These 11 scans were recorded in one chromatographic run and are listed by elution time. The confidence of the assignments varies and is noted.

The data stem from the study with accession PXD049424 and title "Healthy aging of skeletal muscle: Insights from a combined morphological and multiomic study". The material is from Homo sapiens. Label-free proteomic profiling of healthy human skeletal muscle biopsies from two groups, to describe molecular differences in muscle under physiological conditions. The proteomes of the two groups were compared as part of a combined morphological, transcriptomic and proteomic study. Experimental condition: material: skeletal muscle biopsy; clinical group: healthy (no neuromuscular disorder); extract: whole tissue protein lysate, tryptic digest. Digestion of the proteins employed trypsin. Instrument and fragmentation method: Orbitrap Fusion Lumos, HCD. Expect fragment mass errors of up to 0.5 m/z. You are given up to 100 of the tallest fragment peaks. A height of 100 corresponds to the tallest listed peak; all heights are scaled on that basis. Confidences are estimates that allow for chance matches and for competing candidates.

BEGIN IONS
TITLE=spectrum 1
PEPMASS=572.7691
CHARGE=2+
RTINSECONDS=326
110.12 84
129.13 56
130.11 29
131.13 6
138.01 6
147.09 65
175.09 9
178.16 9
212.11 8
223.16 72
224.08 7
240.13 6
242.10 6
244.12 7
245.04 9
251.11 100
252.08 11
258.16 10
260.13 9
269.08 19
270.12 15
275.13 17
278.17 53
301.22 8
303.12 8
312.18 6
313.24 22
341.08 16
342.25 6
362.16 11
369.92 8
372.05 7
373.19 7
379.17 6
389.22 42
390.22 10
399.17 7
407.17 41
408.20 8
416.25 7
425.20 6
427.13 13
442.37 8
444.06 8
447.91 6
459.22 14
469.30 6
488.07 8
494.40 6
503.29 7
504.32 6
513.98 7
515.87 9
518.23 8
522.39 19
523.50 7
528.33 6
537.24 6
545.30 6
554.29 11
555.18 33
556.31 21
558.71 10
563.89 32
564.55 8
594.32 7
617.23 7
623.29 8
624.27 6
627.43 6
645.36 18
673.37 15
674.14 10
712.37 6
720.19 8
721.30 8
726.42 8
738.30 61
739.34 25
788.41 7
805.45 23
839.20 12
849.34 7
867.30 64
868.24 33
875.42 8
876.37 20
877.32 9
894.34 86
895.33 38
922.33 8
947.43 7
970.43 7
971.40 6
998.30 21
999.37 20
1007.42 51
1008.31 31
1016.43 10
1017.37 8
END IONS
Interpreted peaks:
y(1)-H2O: 129.13
y(1): 147.09
a(2): 223.16
b(2): 251.11
y(2)-H2O: 260.13
y(2): 278.17
b(3)-NH3: 362.16
b(3): 379.17
y(3): 407.17
y(3)+i: 408.20
prec-H2O(2+): 563.89
b(5): 623.29
b(6)-H2O: 720.19
b(6)-NH3: 721.30
b(6): 738.30
b(6)+i: 739.34
b(7)-H2O: 849.34
b(7): 867.30
b(7)+i: 868.24
y(7)-H2O: 876.37
y(7): 894.34
y(7)+i: 895.33
a(8): 970.43
b(8): 998.30
y(8): 1007.42
y(8)+i: 1008.31
Possible identities: {"HLKS(+27.99)EDEMK": "60%", "HLK(+27.99)SEDEMK": "30%"}
Source protein: Myoglobin (MB, P02144)
Protein positions: 49-57

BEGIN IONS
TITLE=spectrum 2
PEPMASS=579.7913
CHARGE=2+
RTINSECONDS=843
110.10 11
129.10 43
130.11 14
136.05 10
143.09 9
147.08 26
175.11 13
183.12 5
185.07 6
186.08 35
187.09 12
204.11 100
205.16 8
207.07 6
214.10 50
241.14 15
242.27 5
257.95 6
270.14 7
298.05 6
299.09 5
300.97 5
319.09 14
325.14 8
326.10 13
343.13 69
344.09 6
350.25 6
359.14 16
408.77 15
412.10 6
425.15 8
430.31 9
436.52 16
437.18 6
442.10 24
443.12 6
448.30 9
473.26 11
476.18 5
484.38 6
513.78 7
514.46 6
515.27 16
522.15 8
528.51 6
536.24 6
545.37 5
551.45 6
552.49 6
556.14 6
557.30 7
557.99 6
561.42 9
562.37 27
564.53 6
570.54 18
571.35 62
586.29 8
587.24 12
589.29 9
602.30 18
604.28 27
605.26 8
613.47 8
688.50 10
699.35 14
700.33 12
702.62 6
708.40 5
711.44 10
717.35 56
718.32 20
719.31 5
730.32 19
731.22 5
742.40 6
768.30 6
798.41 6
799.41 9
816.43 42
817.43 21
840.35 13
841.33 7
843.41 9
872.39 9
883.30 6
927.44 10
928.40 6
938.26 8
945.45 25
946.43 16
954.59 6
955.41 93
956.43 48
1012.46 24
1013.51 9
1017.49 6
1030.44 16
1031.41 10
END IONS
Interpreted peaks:
y(1)-H2O: 129.10
y(1): 147.08
a(2): 186.08
y(2): 204.11
b(2): 214.10
y(3): 319.09
b(3)-H2O: 325.14
b(3)-NH3: 326.10
b(3): 343.13
y(6)(2+): 359.14
y(7)(2+): 408.77
b(4)-NH3: 425.15
b(4): 442.10
b(4)+i: 443.12
y(4): 448.30
y(8)(2+): 473.26
y(5)-H2O: 586.29
y(5)-NH3: 587.24
y(5): 604.28
y(5)+i: 605.26
y(6)-H2O: 699.35
b(6): 711.44
y(6): 717.35
y(6)+i: 718.32
y(7)-H2O: 798.41
y(7)-NH3: 799.41
y(7): 816.43
y(7)+i: 817.43
b(7): 840.35
b(7)+i: 841.33
y(8)-H2O or a(8): 927.44
y(8): 945.45
y(8)+i: 946.43
b(8): 955.41
b(8)+i: 956.43
b(9): 1012.46
b(9)+i: 1013.51
Possible identities: {"(+27.99)-GQEVIREDGK": "85%"}
Calculated monoisotopic mass: 1157.5677 Da
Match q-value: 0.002
Source protein: Titin (TTN, Q8WZ42)
Protein positions: 4887-4896
Stretches of unproven order: G1-Q2

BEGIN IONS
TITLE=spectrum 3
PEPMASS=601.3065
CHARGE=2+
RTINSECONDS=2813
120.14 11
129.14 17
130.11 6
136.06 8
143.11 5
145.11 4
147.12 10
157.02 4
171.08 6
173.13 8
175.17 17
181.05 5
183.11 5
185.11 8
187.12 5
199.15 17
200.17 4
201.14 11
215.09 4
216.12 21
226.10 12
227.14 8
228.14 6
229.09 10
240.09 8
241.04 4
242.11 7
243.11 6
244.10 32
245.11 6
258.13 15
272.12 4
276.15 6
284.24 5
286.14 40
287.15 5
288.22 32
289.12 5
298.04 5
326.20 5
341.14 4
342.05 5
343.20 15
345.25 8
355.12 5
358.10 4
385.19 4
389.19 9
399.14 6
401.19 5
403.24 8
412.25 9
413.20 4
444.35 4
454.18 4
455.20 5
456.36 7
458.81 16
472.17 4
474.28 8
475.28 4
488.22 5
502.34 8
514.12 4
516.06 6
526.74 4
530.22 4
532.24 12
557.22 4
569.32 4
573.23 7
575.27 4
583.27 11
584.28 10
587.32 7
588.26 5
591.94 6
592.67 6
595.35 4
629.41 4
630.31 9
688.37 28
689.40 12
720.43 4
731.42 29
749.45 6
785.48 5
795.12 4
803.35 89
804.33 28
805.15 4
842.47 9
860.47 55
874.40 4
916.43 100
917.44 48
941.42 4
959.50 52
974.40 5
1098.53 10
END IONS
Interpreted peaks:
a(2): 145.11
b(2): 173.13
y(1): 175.17
a(3): 258.13
b(3): 286.14
y(2): 288.22
y(3)-H2O: 385.19
b(4): 399.14
y(3): 403.24
y(7)(2+): 458.81
y(4): 532.24
y(5): 688.37
y(5)+i: 689.40
y(6): 803.35
y(6)+i: 804.33
y(7): 916.43
y(7)+i: 917.44
Possible identities: {"DGIIDK(+27.99)EDLR": "90%"}
Calculated monoisotopic mass: 1200.5986 Da
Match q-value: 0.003
Source protein: Myosin regulatory light chain 11 (MYL11, Q96A32)
Protein positions: 42-51
Stretches of unproven order: D1-G2

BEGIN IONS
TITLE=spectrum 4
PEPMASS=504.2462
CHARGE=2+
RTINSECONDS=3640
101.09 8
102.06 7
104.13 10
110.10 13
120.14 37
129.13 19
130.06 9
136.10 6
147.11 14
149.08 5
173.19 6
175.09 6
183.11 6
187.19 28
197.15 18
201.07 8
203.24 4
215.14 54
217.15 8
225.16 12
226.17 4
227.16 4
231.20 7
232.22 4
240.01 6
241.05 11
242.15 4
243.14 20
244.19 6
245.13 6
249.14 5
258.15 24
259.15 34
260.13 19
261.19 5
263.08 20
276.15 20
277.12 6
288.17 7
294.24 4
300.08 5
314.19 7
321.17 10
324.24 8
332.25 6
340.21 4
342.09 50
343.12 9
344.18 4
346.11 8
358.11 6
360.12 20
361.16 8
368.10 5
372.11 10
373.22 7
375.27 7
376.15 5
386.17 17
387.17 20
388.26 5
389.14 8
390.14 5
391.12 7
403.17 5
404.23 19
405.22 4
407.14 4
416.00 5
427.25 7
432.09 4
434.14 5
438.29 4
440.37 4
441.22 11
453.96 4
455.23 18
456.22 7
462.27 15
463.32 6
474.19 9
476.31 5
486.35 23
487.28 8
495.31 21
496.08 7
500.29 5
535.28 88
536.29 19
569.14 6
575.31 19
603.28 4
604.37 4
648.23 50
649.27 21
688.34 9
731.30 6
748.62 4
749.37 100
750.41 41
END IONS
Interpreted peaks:
immonium M: 104.13
y(1)-H2O: 129.13
y(1): 147.11
a(2): 231.20
b(2)-H2O: 241.05
y(2)-H2O: 258.15
b(2): 259.15
y(2): 276.15
a(3): 332.25
b(3)-H2O: 342.09
b(3): 360.12
y(3)-H2O: 386.17
y(3)-NH3: 387.17
y(3)-NH3+i: 388.26
y(3): 404.23
y(3)+i: 405.22
b(4)-H2O: 455.23
b(4)-H2O+i: 456.22
prec-H2O(2+): 495.31
y(4): 535.28
y(4)+i: 536.29
y(5): 648.23
y(5)+i: 649.27
y(6): 749.37
y(6)+i: 750.41
Possible identities: {"(+27.99)-MVTLMQEK": "70%"}

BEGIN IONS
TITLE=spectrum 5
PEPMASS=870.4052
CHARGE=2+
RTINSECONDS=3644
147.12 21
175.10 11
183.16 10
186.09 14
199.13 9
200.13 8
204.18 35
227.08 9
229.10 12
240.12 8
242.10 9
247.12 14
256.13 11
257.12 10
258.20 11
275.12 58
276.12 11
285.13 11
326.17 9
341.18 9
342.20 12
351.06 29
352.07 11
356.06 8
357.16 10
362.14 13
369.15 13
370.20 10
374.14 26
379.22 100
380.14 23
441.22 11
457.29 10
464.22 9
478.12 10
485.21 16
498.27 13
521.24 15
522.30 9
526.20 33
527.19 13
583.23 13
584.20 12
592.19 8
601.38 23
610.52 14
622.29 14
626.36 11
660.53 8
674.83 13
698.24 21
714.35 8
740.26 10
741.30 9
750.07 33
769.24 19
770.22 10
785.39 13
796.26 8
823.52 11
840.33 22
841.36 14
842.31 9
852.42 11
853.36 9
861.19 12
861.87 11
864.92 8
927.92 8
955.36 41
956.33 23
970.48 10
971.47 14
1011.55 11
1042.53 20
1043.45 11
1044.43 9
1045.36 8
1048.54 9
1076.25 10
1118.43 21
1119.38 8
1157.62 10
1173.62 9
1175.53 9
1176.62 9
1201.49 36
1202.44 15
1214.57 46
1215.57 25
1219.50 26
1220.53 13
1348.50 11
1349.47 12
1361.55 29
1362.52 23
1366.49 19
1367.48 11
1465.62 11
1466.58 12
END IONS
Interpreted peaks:
y(1): 147.12
y(2)-H2O: 186.09
y(2): 204.18
b(2): 242.10
y(3): 275.12
a(3): 351.06
y(4)-NH3: 357.16
b(3)-NH3: 362.14
y(4): 374.14
b(3): 379.22
b(3)+i: 380.14
a(4): 498.27
y(5): 521.24
b(4): 526.20
b(4)+i: 527.19
b(5): 583.23
y(6): 622.29
b(6): 698.24
y(14)(2+): 750.07
b(7): 769.24
b(7)+i: 770.22
y(7): 785.39
b(8): 840.33
b(8)+i: 841.36
b(9): 955.36
b(9)+i: 956.33
y(9): 971.47
y(10): 1042.53
y(10)+i: 1043.45
b(10): 1118.43
b(10)+i: 1119.38
y(11): 1157.62
b(11)-H2O: 1201.49
y(12): 1214.57
y(12)+i: 1215.57
b(11): 1219.50
b(11)+i: 1220.53
b(12)-H2O: 1348.50
b(12)-NH3: 1349.47
y(13): 1361.55
y(13)+i: 1362.52
b(12): 1366.49
b(12)+i: 1367.48
b(13): 1465.62
b(13)+i: 1466.58
Possible identities: {"(+27.99)-NVHFGDAADYTFVAGK": "80%"}

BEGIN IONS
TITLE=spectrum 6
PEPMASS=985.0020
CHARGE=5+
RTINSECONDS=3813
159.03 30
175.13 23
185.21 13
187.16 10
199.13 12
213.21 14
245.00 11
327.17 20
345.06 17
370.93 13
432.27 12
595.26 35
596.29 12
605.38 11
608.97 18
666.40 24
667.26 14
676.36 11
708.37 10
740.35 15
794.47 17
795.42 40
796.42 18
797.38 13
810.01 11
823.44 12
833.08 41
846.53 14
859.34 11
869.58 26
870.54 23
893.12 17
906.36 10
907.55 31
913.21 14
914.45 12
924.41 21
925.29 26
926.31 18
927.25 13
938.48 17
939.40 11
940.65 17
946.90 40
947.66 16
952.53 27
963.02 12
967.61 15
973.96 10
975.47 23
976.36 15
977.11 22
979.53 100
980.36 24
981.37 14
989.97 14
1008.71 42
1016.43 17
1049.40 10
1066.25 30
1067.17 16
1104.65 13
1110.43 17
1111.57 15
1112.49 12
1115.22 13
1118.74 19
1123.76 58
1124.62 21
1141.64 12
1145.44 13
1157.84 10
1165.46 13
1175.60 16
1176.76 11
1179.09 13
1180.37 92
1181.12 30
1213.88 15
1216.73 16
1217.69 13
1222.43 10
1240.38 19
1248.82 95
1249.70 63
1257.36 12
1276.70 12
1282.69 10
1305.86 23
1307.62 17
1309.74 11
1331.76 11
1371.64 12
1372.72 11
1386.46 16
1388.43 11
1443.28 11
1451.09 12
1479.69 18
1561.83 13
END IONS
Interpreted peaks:
immonium W: 159.03
y(1): 175.13
y(3): 432.27
y(4): 595.26
y(4)+i: 596.29
b(5)-H2O: 605.38
y(5): 666.40
y(5)+i: 667.26
b(12)(2+): 794.47
y(6): 795.42
y(6)+i: 796.42
y(7): 924.41
b(7): 938.48
b(7)+i: 939.40
b(8)-H2O or y(24)(3+): 1049.40
y(8): 1110.43
y(8)+i: 1111.57
b(18)(2+): 1179.09
b(21)(2+): 1386.46
Possible identities: {"KEVHEEWEEDFEEGQEYYEREEGYDEGEEEWEEAYQER via the M+3 peak": "70%", "KEVHEEWEEDFEEGQ(+0.98)EYYEREEGYDEGEEEWEEAYQER via the M+2 peak": "20%"}
Source protein: Titin (TTN, Q8WZ42)
Protein positions: 10037-10074

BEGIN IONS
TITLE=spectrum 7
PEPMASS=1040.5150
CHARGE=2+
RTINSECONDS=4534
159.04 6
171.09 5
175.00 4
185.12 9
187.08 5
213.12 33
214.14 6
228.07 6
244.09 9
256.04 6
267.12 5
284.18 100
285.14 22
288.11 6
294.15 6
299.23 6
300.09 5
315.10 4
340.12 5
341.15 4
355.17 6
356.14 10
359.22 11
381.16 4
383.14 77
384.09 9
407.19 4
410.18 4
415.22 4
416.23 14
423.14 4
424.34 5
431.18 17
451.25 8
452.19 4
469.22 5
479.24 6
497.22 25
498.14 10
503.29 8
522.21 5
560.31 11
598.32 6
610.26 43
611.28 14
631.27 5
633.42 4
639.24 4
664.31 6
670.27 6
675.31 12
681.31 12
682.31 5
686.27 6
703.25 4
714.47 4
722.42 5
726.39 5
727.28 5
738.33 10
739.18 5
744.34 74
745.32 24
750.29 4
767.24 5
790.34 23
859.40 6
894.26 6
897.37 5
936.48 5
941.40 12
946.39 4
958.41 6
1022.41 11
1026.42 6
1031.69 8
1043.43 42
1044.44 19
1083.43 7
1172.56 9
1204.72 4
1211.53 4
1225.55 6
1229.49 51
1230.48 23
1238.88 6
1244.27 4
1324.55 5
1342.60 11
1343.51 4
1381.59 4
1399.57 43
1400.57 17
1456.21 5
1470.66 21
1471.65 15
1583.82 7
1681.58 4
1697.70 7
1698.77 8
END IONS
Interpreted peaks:
a(2): 185.12
b(2): 213.12
a(3): 256.04
b(3)-NH3: 267.12
b(3): 284.18
y(2): 294.15
a(4): 355.17
b(4): 383.14
b(4)+i: 384.09
y(3): 431.18
a(5): 469.22
b(5)-H2O: 479.24
b(5): 497.22
b(5)+i: 498.14
y(4): 560.31
b(6): 610.26
b(6)+i: 611.28
b(7)-NH3: 664.31
b(7): 681.31
b(7)+i: 682.31
y(6)-H2O: 726.39
b(8): 738.33
b(8)+i: 739.18
y(6): 744.34
y(6)+i: 745.32
y(7): 859.40
y(8): 946.39
y(9)-NH3: 1026.42
prec-H2O(2+): 1031.69
y(9): 1043.43
y(9)+i: 1044.44
y(10): 1172.56
y(11)-H2O: 1211.53
y(11): 1229.49
y(11)+i: 1230.48
y(12)-H2O: 1324.55
y(12): 1342.60
y(12)+i: 1343.51
y(13)-H2O: 1381.59
y(13): 1399.57
y(13)+i: 1400.57
y(14): 1470.66
y(14)+i: 1471.65
y(15): 1583.82
y(16): 1697.70
y(16)+i: 1698.77
Possible identities: {"(+27.99)-IAAVNLAGIGEPSDPSEHFK": "90%"}
Calculated monoisotopic mass: 2079.0273 Da
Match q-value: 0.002
Source protein: Myomesin-2 (MYOM2, P54296)
Protein positions: 785-804
Stretches of unproven order: I1-A2, P15-S16, F19-K20

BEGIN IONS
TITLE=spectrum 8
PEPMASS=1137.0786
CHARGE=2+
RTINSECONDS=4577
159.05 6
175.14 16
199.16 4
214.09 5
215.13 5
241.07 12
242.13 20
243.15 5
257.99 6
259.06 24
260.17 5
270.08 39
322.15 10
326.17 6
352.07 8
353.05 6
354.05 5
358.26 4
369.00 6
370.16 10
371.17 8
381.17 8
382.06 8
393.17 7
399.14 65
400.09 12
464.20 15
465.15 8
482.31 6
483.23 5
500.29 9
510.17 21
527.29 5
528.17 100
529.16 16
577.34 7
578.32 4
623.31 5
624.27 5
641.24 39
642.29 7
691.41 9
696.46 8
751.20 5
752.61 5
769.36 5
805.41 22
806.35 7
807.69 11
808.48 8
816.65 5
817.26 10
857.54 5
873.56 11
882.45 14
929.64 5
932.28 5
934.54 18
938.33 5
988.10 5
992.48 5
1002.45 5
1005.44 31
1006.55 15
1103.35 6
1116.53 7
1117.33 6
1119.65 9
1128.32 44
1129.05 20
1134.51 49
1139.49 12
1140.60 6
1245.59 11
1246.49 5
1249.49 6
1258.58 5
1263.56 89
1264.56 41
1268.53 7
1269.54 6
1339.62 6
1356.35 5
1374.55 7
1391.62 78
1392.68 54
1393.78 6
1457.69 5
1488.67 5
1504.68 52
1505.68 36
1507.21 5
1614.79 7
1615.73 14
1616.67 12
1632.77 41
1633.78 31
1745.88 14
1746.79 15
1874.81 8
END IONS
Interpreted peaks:
y(1): 175.14
a(2): 242.13
b(2): 270.08
y(2): 322.15
b(3)-H2O: 381.17
b(3)-NH3: 382.06
y(3): 393.17
b(3): 399.14
b(3)+i: 400.09
y(4): 464.20
a(4): 500.29
b(4)-H2O: 510.17
b(4): 528.17
b(4)+i: 529.16
y(5): 577.34
b(5)-NH3: 624.27
b(5): 641.24
b(5)+i: 642.29
y(6): 691.41
y(12)(2+): 696.46
b(6)-H2O: 751.20
b(6): 769.36
y(7): 805.41
y(7)+i: 806.35
y(14)(2+): 817.26
y(15)(2+): 873.56
b(7): 882.45
y(8): 934.54
b(8)-H2O: 992.48
y(17)(2+): 1002.45
y(9): 1005.44
y(9)+i: 1006.55
y(10)-H2O: 1116.53
y(10)-H2O+i: 1117.33
prec-H2O(2+): 1128.32
prec-NH3(2+): 1129.05
y(10): 1134.51
b(9): 1139.49
b(9)+i: 1140.60
y(11)-H2O: 1245.59
y(11): 1263.56
y(11)+i: 1264.56
b(10): 1268.53
b(10)+i: 1269.54
b(11): 1339.62
y(12)-NH3: 1374.55
y(12): 1391.62
y(12)+i: 1392.68
y(13): 1504.68
y(13)+i: 1505.68
y(14)-H2O: 1614.79
y(14)-NH3: 1615.73
y(14)-NH3+i: 1616.67
y(14): 1632.77
y(14)+i: 1633.78
y(15): 1745.88
y(15)+i: 1746.79
y(16): 1874.81
Possible identities: {"(+27.99)-LQEEIQLKEEAENNLAAFR": "85%"}
Calculated monoisotopic mass: 2272.1335 Da
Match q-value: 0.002
Source protein: Desmin (DES, P17661)
Protein positions: 194-212
Stretches of unproven order: L1-Q2

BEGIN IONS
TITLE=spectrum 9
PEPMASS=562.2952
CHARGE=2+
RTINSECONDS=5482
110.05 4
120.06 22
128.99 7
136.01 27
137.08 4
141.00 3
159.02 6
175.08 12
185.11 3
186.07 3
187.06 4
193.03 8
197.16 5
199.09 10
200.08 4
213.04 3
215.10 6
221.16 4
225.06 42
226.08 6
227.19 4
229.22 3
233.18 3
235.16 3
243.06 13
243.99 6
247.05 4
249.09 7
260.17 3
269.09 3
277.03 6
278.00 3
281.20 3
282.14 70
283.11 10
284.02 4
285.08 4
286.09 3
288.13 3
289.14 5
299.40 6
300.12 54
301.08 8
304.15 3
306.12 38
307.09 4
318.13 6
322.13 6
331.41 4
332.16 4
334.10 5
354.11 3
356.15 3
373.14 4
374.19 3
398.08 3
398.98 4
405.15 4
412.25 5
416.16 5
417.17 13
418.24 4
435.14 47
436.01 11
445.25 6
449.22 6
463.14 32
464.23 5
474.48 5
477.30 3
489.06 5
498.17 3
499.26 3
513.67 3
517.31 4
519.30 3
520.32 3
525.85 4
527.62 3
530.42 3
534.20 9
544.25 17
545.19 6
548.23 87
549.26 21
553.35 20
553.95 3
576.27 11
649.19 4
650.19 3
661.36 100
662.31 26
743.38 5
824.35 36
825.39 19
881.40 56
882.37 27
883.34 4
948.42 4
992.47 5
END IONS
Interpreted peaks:
immonium Y: 136.01
y(1): 175.08
a(2): 215.10
b(2)-H2O: 225.06
b(2): 243.06
b(3)-H2O: 282.14
y(2)-H2O: 288.13
b(3): 300.12
y(2): 306.12
y(3)-H2O: 417.17
y(3)-H2O+i: 418.24
y(3): 435.14
y(3)+i: 436.01
b(4)-H2O: 445.25
b(4): 463.14
b(4)+i: 464.23
y(4): 548.23
y(4)+i: 549.26
prec-H2O(2+): 553.35
b(5): 576.27
y(5): 661.36
y(5)+i: 662.31
y(6): 824.35
y(6)+i: 825.39
y(7): 881.40
y(7)+i: 882.37
Possible identities: {"(+27.99)-ITGYLLEMR": "90%"}
Calculated monoisotopic mass: 1122.5743 Da
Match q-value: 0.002
Source protein: Titin (TTN, Q8WZ42)
Protein positions: 29504-29512
Stretches of unproven order: I1-T2

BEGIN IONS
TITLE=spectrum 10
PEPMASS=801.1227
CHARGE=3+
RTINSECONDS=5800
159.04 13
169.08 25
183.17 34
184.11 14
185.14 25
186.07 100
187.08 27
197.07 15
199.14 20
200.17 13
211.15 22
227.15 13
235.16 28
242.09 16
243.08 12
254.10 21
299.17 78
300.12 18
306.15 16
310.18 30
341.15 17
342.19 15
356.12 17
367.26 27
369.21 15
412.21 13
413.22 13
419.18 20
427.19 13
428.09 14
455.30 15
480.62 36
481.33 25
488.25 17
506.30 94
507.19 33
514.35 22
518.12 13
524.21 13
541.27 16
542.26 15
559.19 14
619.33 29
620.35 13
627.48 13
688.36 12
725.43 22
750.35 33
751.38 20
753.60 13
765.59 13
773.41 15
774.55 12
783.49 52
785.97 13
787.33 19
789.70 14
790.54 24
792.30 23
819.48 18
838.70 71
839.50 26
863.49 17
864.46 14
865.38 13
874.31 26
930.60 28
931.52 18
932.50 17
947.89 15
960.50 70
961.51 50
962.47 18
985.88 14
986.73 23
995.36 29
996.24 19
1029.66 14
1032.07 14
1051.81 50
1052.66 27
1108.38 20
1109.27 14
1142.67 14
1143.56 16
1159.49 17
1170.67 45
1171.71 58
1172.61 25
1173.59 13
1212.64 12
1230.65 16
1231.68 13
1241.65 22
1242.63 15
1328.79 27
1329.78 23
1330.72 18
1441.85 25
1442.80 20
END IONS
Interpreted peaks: nothing assigned
Possible identities: no confident match

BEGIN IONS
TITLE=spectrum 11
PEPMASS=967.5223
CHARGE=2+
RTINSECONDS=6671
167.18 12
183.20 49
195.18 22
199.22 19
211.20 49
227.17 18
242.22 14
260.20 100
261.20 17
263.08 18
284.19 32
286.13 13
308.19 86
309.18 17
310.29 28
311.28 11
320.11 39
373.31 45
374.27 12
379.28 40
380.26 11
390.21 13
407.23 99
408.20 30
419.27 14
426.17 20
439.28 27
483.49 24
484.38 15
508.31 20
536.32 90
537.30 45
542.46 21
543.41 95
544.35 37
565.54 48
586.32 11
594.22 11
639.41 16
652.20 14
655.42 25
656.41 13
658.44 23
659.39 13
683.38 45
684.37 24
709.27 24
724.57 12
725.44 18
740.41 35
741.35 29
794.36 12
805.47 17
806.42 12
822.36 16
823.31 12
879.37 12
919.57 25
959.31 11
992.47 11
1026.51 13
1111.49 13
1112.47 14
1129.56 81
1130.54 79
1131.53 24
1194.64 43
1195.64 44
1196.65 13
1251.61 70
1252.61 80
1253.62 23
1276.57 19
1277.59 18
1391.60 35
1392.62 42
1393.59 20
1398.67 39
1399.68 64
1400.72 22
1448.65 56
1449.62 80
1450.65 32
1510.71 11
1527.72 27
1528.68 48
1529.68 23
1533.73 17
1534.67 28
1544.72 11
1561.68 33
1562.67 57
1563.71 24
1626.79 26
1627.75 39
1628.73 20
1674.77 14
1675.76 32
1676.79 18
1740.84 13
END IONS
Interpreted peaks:
a(2): 167.18
b(2): 195.18
y(2)-H2O: 242.22
y(2): 260.20
b(3): 308.19
y(3): 373.31
y(3)+i: 374.27
a(4): 379.28
b(4): 407.23
b(4)+i: 408.20
a(5): 508.31
b(5): 536.32
y(5): 543.41
y(5)+i: 544.35
a(6): 655.42
y(6): 658.44
y(6)+i: 659.39
b(6): 683.38
b(6)+i: 684.37
b(7): 740.41
y(7): 805.47
b(10)-H2O: 1111.49
b(10): 1129.56
y(10): 1194.64
y(11): 1251.61
b(11): 1276.57
b(11)+i: 1277.59
b(12): 1391.60
y(12): 1398.67
b(13): 1448.65
y(13)-NH3: 1510.71
y(13): 1527.72
a(14): 1533.73
b(14): 1561.68
y(14): 1626.79
b(15): 1674.77
Possible identities: {"PPIVEFGPEYFDGLIIK": "99%"}
Calculated monoisotopic mass: 1933.0237 Da
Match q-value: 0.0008
Source protein: Titin (TTN, Q8WZ42)
Protein positions: 28882-28898
Termini: one end was not made by the enzyme
Stretches of unproven order: P8-Y10, I16-K17